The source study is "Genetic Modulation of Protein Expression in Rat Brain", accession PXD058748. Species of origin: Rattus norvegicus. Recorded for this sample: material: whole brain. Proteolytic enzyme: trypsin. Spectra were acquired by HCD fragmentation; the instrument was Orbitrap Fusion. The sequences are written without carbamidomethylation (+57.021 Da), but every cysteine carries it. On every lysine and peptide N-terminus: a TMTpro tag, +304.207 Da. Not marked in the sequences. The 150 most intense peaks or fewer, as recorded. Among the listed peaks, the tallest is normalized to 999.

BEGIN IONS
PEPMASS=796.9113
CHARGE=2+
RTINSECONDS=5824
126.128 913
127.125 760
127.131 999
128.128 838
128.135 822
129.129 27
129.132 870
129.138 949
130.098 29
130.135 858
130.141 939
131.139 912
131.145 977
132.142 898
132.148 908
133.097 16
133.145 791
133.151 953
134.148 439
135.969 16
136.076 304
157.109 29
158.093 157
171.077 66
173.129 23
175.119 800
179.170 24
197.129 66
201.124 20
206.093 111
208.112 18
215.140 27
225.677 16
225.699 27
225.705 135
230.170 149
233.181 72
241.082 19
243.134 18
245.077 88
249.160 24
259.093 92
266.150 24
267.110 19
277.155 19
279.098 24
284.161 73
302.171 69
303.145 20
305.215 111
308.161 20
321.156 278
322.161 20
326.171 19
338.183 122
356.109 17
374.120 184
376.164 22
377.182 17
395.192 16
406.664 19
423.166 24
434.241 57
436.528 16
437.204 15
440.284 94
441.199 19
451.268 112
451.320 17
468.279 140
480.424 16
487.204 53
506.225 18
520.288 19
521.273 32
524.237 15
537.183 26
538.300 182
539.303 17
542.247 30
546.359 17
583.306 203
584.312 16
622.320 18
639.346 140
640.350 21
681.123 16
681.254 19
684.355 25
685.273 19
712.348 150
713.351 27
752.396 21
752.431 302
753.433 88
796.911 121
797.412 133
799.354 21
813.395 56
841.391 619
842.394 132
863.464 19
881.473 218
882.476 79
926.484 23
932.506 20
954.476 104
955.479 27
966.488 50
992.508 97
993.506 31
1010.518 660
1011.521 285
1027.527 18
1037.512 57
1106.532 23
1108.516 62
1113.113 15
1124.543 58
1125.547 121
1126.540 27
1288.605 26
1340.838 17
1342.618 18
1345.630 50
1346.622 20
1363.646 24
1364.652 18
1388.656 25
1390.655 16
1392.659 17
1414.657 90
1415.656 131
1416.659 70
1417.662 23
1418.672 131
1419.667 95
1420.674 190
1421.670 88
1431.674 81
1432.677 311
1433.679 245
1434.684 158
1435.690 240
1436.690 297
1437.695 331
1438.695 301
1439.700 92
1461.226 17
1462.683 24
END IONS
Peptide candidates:
#1 YDEEITSLYR: 0.99
PTMs: only the fixed ones; Monoisotopic mass: 1591.8054 Da; Precursor error: +1.6 ppm; Intensity explained: 82%; Bond coverage: 9 of 9; Species: Rattus norvegicus; Precursor neutral mass: 1591.808 Da; Order not shown by the fragments: none
Peak annotations: reporter at 127.131; reporter at 131.145; reporter at 133.151; reporter at 129.138; reporter at 130.141; reporter at 126.128; reporter at 131.139; reporter at 132.148; reporter at 132.142; reporter at 129.132; reporter at 130.135; reporter at 128.128; reporter at 128.135; y1 at 175.119; reporter at 133.145; reporter at 127.125; y8 at 1010.518; b4 at 841.391; reporter at 134.148; imm. Y at 136.076; y6 at 752.431; y8 isotope at 1011.521; y2-17 at 321.156; y7 at 881.473; b2 at 583.306; internal DEE at 374.120; y4 at 538.300; y1-17 at 158.093; b3 at 712.348; b1 at 468.279; y5 at 639.346; p^2+ isotope at 797.412; b4 isotope at 842.394; y2 at 338.183; y9 at 1125.547; p^2+ at 796.911; y3 at 451.268; whole tag at 305.215; b5 at 954.476; y8-18 at 992.508; a1 at 440.284; internal EE at 259.093; internal DE at 245.077; y6 isotope at 753.433; y7 isotope at 882.476; internal ITS-18 at 284.161; internal ITS at 302.171; internal IT-18 at 197.129; y9-17 at 1108.516; b7-18 at 1124.543; y3-17 at 434.241; b6-18 at 1037.512; a4 at 813.395; internal DEEI at 487.204; y4-17 at 521.273; y8-18 isotope at 993.506; y1-18 at 157.109; b3 isotope at 713.351; reporter at 129.129; internal IT at 215.140; b5 isotope at 955.479; a3 at 684.355; internal LY-28 at 249.160; a5 at 926.484; internal SL-28 at 173.129; y5 isotope at 640.350; internal SL at 201.124; y2-17 isotope at 322.161; y4-18 at 520.288; y7-18 at 863.464; internal LY at 277.155; internal EE-18 at 241.082; y5-17 at 622.320; internal EI at 243.134; internal DEE-18 at 356.109; y4 isotope at 539.303; b2 isotope at 584.312